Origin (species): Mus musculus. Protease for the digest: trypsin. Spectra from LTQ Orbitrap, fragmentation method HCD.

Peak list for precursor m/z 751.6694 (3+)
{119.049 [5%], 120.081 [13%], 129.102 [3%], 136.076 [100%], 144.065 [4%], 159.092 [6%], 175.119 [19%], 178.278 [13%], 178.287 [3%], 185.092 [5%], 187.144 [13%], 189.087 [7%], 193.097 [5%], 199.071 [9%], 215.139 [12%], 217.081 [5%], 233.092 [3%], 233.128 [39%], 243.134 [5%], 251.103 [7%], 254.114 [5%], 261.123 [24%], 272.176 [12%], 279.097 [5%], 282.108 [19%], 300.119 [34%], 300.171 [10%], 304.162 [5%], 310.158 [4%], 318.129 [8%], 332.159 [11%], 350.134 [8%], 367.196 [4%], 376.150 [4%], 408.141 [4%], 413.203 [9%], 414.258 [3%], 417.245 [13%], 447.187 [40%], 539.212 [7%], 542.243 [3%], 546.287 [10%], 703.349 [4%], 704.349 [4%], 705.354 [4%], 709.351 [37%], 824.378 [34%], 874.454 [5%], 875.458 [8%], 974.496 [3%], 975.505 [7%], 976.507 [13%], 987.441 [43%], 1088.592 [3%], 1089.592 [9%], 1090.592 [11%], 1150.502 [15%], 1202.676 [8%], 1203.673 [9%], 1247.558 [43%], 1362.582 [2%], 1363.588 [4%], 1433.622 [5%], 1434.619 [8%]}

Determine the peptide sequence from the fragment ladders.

Neutral mass 2251.986 Da (precursor m/z 751.6694, 3+).

Stepping through the y ions from the C-terminus, beginning from water plus a proton (19.018):
y1 175.119: +156.101 = R
y2 304.162: +129.043 = E
y3 417.245: +113.083 = L/I
y4 546.287: +129.042 = E
y5 709.351: +163.064 = Y
y6 824.378: +115.027 = D
y7 987.441: +163.063 = Y
y8 1150.502: +163.061 = Y
y9 1247.558: +97.056 = P
y10 1362.582: +115.024 = D
y11 1433.622: +71.040 = A
Step from the final y ion to the whole peptide (MH+): 819.37 = an unread stretch

From a start of one proton (1.007), the b ions read from the N-terminal end:
b2 217.081: +216.074 = a gap consistent with D + T, or E + S
b3 318.129: +101.048 = T

Across the two ladders, b 318.129 to the complement of y 1433.622: 502.25 = an unread stretch

Partial sequence: [gap 216.074]T[gap 502.25]ADPYYDYELER. Each L may be isoleucine.

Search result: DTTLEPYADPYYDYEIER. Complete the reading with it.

216.074 Da is DT, whose residues add up to 216.075.
502.25 Da is LEPY, whose residues add up to 502.243.
Calculated mass 2251.980 Da; observed 2251.986 Da.

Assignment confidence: near certain, 99%
Explained peaks: 175.119: y1 | 304.162: y2 | 417.245: y3 | 546.287: y4 | 709.351: y5 | 824.378: y6 | 987.441: y7 | 1150.502: y8 | 1247.558: y9 | 1362.582: y10 | 1433.622: y11 | 217.081: b2 | 318.129: b3 | 199.071: b2-H2O | 300.119: b3-H2O | 413.203: b4-H2O | 542.243: b5-H2O | 189.087: a2 | 187.144: internal TL-CO | 215.139: internal TL | 233.128: internal PY-CO | 243.134: internal LE | 251.103: internal YD-CO | 261.123: internal PY | 279.097: internal YD | 332.159: internal PYA | 350.134: internal YAD | 376.150: internal DPY | 408.141: internal DYE | 447.187: internal PYAD | 539.212: internal DPYY | 136.076: imm Y | 1434.619: y11 13C